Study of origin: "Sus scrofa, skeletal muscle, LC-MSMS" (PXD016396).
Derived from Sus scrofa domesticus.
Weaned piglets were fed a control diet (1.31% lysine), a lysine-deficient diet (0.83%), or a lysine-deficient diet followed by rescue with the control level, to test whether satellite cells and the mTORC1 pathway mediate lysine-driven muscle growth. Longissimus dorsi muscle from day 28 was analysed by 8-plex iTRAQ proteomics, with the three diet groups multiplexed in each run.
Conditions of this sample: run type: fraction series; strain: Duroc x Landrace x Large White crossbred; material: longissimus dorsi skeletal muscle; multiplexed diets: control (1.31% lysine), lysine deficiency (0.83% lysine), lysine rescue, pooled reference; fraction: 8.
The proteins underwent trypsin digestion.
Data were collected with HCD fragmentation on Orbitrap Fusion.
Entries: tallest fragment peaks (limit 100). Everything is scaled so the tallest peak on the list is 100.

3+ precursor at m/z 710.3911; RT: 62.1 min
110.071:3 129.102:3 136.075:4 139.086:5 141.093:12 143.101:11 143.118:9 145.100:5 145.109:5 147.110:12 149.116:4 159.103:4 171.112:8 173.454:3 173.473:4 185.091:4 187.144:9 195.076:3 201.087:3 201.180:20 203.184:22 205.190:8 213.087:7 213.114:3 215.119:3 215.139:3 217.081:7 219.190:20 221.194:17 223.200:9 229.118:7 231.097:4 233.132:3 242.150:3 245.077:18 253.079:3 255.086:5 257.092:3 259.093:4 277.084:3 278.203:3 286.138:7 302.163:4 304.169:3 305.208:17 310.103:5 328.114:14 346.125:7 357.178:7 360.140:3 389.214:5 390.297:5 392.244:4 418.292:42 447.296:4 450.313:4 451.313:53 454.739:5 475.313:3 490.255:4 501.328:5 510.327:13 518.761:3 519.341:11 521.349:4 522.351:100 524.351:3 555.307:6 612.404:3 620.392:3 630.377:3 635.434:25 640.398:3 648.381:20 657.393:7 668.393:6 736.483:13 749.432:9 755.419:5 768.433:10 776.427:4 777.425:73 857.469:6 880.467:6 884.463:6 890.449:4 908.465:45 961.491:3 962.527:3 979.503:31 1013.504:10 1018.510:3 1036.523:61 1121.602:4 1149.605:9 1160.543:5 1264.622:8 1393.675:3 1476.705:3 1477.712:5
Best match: [iTRAQ8plex]-LTEEMAGLDETIAK[iTRAQ8plex] 99%
Modified residues: an iTRAQ 8-plex tag on the N-terminus and an iTRAQ 8-plex tag on K14
Calculated mass: 2128.1547 Da
Mass error: -1.5 ppm
Observed mass: 2128.151 Da
Termini: one end was not made by the enzyme
Peak labels: {"internal GL-CO": 143.12, "internal GL": 171.11, "internal TI-CO": 187.14, "internal TE-H2O": 213.09, "internal TI": 215.14, "internal DE-CO": 217.08, "internal LD": 229.12, "internal TE": 231.10, "internal AGL": 242.15, "internal DE": 245.08, "internal EE": 259.09, "internal GLD": 286.14, "whole tag": 305.21, "internal DET-H2O": 328.11, "internal DET": 346.13, "internal TEE": 360.14, "a1": 390.30, "b1": 418.29, "y1": 451.31, "b2-H2O": 501.33, "b2": 519.34, "y2": 522.35, "a3": 620.39, "b3-H2O": 630.38, "y3": 635.43, "b3": 648.38, "y4": 736.48, "a4": 749.43, "b4": 777.43, "a5": 880.47, "b5-H2O": 890.45, "b5": 908.47, "b6-H2O": 961.49, "b6": 979.50, "b7-H2O": 1018.51, "b7": 1036.52, "b8": 1149.61, "b9": 1264.62, "b10": 1393.68, "b11-H2O": 1476.71, "b11-H2O 13C": 1477.71}